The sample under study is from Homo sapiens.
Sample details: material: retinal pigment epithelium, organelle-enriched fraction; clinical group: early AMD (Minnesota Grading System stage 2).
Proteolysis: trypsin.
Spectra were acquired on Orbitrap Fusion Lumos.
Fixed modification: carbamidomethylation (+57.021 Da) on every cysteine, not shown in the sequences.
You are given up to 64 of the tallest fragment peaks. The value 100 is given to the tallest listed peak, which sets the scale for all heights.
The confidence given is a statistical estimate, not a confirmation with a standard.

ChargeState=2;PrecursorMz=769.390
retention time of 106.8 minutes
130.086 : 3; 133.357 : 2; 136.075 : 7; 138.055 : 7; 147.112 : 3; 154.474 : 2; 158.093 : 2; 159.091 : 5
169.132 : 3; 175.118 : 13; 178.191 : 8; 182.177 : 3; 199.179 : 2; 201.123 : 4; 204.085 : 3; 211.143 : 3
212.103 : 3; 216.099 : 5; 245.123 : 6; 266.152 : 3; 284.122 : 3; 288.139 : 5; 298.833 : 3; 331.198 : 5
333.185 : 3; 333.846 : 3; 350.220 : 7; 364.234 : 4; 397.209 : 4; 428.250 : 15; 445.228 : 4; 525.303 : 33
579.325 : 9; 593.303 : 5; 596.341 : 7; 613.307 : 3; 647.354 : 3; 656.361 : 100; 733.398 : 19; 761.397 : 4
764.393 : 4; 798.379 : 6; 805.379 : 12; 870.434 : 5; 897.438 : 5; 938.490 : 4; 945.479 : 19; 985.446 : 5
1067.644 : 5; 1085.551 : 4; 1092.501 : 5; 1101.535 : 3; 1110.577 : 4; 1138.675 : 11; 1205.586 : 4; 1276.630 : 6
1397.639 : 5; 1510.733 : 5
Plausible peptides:
1. [Gln->pyro-Glu]-QDPLRPDTWLASR (99%)
Mods: cyclisation to pyroglutamate on the N-terminus; Formula: C68H104N20O21; Explained intensity: 49%; Bond coverage: 7 of 12; Protein: E3 ubiquitin-protein ligase TM129 (TMEM129, A0AVI4); Position in protein: 331-343; Precursor neutral mass: 1536.765 Da; Order taken from the database: Q1-D2, P3-R5, P6-D7, T8-W9
Peak annotations:
130.086 : 3 [?]; 133.357 : 2 [?]; 136.075 : 7 [?]; 138.055 : 7 [?]; 147.112 : 3 [?]; 154.474 : 2 [?]; 158.093 : 2 [y1-NH3]; 159.091 : 5 [Imm-W]
169.132 : 3 [?]; 175.118 : 13 [y1]; 178.191 : 8 [?]; 182.177 : 3 [?]; 199.179 : 2 [?]; 201.123 : 4 [?]; 204.085 : 3 [?]; 211.143 : 3 [internal PL]
212.103 : 3 [?]; 216.099 : 5 [?]; 245.123 : 6 [y2-NH3]; 266.152 : 3 [?]; 284.122 : 3 [?]; 288.139 : 5 [?]; 298.833 : 3 [?]; 331.198 : 5 [?]
333.185 : 3 [y3]; 333.846 : 3 [?]; 350.220 : 7 [?]; 364.234 : 4 [?]; 397.209 : 4 [?]; 428.250 : 15 [?]; 445.228 : 4 [?]; 525.303 : 33 [?]
579.325 : 9 [internal PLRPD]; 593.303 : 5 [b5]; 596.341 : 7 [?]; 613.307 : 3 [?]; 647.354 : 3 [y11-H2O++]; 656.361 : 100 [y11++]; 733.398 : 19 [y6]; 761.397 : 4 [?]
764.393 : 4 [?]; 798.379 : 6 [?]; 805.379 : 12 [b7]; 870.434 : 5 [?]; 897.438 : 5 [?]; 938.490 : 4 [?]; 945.479 : 19 [y8]; 985.446 : 5 [?]
1067.644 : 5 [?]; 1085.551 : 4 [?]; 1092.501 : 5 [b9]; 1101.535 : 3 [?]; 1110.577 : 4 [?]; 1138.675 : 11 [?]; 1205.586 : 4 [b10]; 1276.630 : 6 [b11]
1397.639 : 5 [?]; 1510.733 : 5 [?]